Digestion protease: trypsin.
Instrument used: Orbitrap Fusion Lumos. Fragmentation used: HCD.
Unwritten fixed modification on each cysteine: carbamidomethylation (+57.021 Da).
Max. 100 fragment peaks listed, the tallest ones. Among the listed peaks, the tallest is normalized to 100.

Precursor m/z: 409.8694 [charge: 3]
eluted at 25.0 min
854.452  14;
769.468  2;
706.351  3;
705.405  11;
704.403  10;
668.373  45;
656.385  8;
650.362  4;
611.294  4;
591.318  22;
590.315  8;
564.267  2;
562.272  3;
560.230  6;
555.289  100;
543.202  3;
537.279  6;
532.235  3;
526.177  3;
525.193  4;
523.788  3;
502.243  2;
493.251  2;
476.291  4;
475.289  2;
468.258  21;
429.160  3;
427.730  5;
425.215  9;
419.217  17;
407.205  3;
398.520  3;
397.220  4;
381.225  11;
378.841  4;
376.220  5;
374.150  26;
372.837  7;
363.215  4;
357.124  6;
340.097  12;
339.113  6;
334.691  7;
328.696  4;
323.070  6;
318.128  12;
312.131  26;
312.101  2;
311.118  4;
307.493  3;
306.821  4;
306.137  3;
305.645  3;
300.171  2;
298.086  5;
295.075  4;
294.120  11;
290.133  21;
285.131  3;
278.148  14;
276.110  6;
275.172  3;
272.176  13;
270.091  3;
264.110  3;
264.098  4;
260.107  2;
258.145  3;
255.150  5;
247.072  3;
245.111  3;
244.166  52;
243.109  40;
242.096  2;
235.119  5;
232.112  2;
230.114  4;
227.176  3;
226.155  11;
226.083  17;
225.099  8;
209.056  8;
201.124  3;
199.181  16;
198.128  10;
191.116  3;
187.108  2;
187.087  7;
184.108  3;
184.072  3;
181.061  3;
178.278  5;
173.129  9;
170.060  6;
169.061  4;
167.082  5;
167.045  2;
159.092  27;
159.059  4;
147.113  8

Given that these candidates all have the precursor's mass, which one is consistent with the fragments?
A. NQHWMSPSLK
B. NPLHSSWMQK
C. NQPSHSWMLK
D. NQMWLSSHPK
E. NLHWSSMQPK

Answer: D (NQMWLSSHPK).

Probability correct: 99%
Fragment matches: 147.113 y_1 | 159.092 immonium W | 173.129 LS-CO internal | 191.116 y_3++ | 201.124 LS internal | 225.099 b_2-H2O | 226.083 b_2-NH3 | 226.155 y_2-H2O | 232.112 QM-CO internal | 235.119 HP internal | 243.109 b_2 | 244.166 y_2 | 260.107 QM internal | 272.176 WL-CO internal | 278.148 y_5++ | 290.133 MW-CO internal | 294.120 SSH-H2O internal | 300.171 WL internal | 312.131 SSH internal | 318.128 MW internal | 334.691 y_6++ | 357.124 b_3-NH3 | 363.215 y_3-H2O | 374.150 b_3 | 381.225 y_3 | 419.217 y_7-NH3++ | 425.215 LSSH internal | 427.730 y_7++ | 468.258 y_4 | 493.251 y_8++ | 532.235 a_4 | 537.279 y_5-H2O | 543.202 b_4-NH3 | 555.289 y_5 | 560.230 b_4 | 650.362 y_6-H2O | 668.373 y_6 | 854.452 y_7